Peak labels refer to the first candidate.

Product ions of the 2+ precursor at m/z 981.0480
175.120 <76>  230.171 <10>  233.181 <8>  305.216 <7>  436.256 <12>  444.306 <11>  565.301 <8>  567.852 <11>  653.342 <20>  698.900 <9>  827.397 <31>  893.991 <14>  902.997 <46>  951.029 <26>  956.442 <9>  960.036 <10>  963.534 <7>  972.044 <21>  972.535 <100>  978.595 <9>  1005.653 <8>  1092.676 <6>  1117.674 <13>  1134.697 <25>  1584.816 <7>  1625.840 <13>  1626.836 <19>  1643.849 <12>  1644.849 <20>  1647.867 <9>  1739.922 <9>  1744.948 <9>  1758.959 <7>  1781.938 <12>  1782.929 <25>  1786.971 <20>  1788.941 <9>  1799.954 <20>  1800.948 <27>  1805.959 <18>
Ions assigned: y1 at 175.120 | y3 at 444.306 | y5 at 1005.653 | y6 at 1134.697 | y6(2+) at 567.852 | y8(2+) at 698.900 | b1 at 436.256 | b2 at 565.301 | b4 at 827.397 | b5 at 956.442 | b9 at 1786.971 | b9(2+) at 893.991 | y6-17 at 1117.674 | precursor-18(2+) at 972.044 | precursor-17(2+) at 972.535 | tag ion at 305.216
Peptide matches:
#1 [TMTpro]-MEFDEK[TMTpro]ELRR (confident)
PTMs: a TMTpro tag on the N-terminus and a TMTpro tag on K6 | Monoisotopic mass: 1960.0697 Da | Precursor error: +6.0 ppm | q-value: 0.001 | From protein: Dynamin-1 (Dnm1, P39053) | Precursor neutral mass: 1960.081 Da | Residues whose order the peaks leave open: F3-D4, K6-E7, L8-R9

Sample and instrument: Sample from Mus musculus. Sample conditions: run type: fraction series; material: hippocampus; fraction: 40. The sample was digested using trypsin. The fragmentation method was HCD, and the measurements were made on Orbitrap Exploris 480.